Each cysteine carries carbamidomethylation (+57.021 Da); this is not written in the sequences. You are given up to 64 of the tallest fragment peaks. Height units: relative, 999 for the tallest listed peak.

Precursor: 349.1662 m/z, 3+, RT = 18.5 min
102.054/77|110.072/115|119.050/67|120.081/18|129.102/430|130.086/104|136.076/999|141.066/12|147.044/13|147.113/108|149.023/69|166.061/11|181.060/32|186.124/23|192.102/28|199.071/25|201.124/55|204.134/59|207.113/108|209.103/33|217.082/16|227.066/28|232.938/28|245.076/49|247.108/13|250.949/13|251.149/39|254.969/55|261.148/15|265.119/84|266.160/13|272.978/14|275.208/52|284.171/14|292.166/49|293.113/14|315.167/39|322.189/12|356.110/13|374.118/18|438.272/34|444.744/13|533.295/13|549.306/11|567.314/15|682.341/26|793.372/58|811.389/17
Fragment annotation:
147.113  y1+ +K
275.208  y2+ +K
438.272  y3+ +Y
567.314  y4+ +E
682.341  y5+ +D
811.389  y6+ +E
129.102  y1-H2O+
130.086  y1-NH3+
549.306  y4-H2O+
793.372  y6-H2O+
207.113  a2+
217.082  int. ED-CO
227.066  int. ED-H2O
245.076  int. ED
265.119  int. YE-CO
292.166  int. YK
293.113  int. YE
356.110  int. EDE-H2O
374.118  int. EDE
102.054  imm(E)
136.076  imm(Y)
Leading candidate: AYEDEYKK [99%]
Calculated mass: 1044.4764 Da
Intensity explained: 73%
Backbone bonds with an ion: 6 of 7
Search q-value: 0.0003
Protein: Protein translocase subunit SecA (secA, A0AAE6M922)
Residues: 546-553
Residues whose order the peaks leave open: A1-Y2

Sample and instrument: Sample details: material: cell pellet. Cleavage enzyme: trypsin. Mass spectrometer used: Q Exactive.